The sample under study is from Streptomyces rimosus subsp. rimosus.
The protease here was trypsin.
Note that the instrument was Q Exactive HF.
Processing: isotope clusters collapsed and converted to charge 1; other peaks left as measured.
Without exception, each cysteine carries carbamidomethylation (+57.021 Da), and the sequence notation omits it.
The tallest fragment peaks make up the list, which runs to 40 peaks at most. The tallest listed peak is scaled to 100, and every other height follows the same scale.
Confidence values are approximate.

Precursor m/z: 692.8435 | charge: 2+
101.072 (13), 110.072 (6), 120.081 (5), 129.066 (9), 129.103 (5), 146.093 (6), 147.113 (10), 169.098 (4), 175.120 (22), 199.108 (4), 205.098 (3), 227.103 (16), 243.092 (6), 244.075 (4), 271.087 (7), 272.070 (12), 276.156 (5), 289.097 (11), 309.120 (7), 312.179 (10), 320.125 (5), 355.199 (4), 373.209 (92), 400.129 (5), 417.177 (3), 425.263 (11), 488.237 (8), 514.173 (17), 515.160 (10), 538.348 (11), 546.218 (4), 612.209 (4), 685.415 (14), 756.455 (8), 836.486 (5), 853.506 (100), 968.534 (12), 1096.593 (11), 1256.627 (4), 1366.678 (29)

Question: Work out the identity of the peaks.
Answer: y1 +R at 175.12 | y2 +H at 312.18 | y3 +L at 425.26 | y4 +L at 538.35 | y5 +F at 685.42 | y6 +A at 756.46 | y7 +P at 853.51 | y8 +D at 968.53 | y9 +Q at 1096.59 | y10 +C at 1256.63 | b2 +QC at 289.10 | y7-NH3 at 836.49 | b2-H2O at 271.09 | b2-NH3 at 272.07 | b3-NH3 at 400.13 | b4-H2O at 514.17 | b4-NH3 at 515.16 | b5-NH3 at 612.21 | a1 at 101.07 | internal PA at 169.10 | Imm-H at 110.07 | Imm-F at 120.08

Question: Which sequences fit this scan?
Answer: QCQDPAFLLHR (99%)

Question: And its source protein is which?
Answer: NAD-dependent malic enzyme (SRIMR7_13035, A0ABY3YYS3), residues 36 to 46.

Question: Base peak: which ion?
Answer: Peak at m/z 853.506, assigned y7: the last 7 residues (PAFLLHR), charge 1+.

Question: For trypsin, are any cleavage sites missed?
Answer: No site was missed.

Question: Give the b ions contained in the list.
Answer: b2.